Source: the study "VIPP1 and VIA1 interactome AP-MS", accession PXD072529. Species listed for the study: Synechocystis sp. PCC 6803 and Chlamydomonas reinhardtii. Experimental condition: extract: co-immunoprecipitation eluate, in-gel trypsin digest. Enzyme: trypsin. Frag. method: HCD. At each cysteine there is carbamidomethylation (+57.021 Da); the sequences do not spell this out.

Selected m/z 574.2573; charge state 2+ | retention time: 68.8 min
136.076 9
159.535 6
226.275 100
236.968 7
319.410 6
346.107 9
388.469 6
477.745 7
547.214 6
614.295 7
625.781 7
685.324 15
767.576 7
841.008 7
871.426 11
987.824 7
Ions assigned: {"y(4)": 614.295, "y(5)": 685.324, "y(7)": 871.426, "b(3)-18": 346.107, "imm(Y)": 136.076}
Potential peptides:
- EM(ox)SVAEYFR (prob. 0.90)
Modifications: oxidation on M2; Formula: C50H74N12O17S